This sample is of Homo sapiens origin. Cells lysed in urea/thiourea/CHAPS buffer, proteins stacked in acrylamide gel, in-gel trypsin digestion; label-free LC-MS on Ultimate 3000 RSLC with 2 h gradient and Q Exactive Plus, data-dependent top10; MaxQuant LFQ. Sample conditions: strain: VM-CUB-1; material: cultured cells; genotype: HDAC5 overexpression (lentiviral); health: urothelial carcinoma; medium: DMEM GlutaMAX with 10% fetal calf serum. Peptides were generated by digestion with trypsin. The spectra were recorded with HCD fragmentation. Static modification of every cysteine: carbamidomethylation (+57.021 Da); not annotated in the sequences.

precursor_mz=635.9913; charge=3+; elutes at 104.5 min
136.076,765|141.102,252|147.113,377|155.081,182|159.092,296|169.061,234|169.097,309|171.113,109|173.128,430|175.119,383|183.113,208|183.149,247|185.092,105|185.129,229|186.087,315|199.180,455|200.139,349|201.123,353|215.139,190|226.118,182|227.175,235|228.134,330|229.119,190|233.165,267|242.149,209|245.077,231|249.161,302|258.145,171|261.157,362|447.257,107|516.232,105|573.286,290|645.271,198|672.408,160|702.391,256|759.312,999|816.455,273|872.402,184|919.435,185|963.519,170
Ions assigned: 147.113 [y1] | 159.092 [imm W] | 228.134 [GGL internal] | 258.145 [y2-NH3] | 516.232 [b4-H2O] | 645.271 [b5] | 672.408 [y7] | 759.312 [b6] | 816.455 [y9] | 872.402 [b7] | 963.519 [y10]
Proposed peptide: M(ox)WSIE(-h2o)NIAFGSGGGLLQK [20%] / M(ox)WS(-h2o)IENIAFGSGGGLLQK [20%]